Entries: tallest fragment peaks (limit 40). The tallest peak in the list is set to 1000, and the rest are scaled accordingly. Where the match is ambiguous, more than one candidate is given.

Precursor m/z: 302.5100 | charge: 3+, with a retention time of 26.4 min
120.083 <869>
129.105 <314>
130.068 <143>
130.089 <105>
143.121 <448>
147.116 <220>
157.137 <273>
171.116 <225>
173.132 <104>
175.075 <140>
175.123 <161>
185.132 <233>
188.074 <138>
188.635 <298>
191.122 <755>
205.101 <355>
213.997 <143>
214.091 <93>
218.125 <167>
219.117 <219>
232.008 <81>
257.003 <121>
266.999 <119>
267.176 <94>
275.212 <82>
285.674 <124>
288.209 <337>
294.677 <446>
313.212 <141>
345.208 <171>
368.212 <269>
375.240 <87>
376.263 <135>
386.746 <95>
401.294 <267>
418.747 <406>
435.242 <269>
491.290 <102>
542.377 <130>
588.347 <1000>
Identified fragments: y1 147.116 | y2 275.212 | y3 376.263 | y3^2+ 188.635 | y4 491.290 | y5 588.347 | y5^2+ 294.677 | y6^2+ 368.212 | b2 171.116 | y1-H2O 129.105 | y1-NH3 130.089 | y5-H2O^2+ 285.674 | a2 143.121 | imm F 120.083
Interpretation: VAFPDTKK
Match probability: 99%
Modified residues: none; Chemical formula: C42H68N10O12; Monoisotopic mass: 904.5018 Da; Error: +7.0 ppm; Matched intensity: 47%; Cleavages seen: 6 of 7; Neutral mass: 904.508 Da; Stretches of unproven order: V1-A2

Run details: Sampled organism(s): Homo sapiens. Protease for the digest: trypsin. Fragmentation technique: HCD.